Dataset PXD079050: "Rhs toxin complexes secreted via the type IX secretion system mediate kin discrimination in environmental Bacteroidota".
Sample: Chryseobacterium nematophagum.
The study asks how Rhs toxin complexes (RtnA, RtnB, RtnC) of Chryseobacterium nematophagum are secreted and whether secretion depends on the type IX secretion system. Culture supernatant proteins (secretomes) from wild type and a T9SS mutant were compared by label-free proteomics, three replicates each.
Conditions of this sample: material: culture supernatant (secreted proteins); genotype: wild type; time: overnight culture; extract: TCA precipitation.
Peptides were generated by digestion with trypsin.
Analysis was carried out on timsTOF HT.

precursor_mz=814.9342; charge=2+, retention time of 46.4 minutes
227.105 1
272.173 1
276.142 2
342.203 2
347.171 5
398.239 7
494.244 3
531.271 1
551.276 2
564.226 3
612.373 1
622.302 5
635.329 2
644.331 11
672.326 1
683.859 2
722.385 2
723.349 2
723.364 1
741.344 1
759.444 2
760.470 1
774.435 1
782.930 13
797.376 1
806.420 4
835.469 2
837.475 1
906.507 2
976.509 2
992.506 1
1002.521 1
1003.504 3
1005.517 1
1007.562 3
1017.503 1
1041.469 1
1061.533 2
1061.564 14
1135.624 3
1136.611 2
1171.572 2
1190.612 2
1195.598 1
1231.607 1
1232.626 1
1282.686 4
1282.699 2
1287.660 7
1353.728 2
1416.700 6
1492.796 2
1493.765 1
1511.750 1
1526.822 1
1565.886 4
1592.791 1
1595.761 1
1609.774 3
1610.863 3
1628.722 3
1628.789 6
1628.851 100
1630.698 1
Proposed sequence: M(ox)KAFGATFFTIPGPK
Match confidence: 99%
Mods: oxidation on M1 | Molecular formula: C78H117N17O19S | Calculated monoisotopic mass: 1627.8432 Da | Intensity explained: 64% | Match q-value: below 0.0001 | Stretches of unproven order: M1-K2, G5-A6, T10-I11, P12-K15
Fragment annotation: b2 at 276.142; b3 at 347.171; y4 at 398.239; b4 at 494.244; y6 at 612.373; b6 at 622.302; b7 at 723.349; y7 at 759.444; precursor-CH4SO^2+ at 782.930; precursor-NH3^2+ at 806.420; y8 at 906.507; y9 at 1007.562; b9 at 1017.503; y10-NH3 at 1061.564; y11 at 1135.624; b11 at 1231.607; y12 at 1282.686; y13 at 1353.728; precursor at 1628.851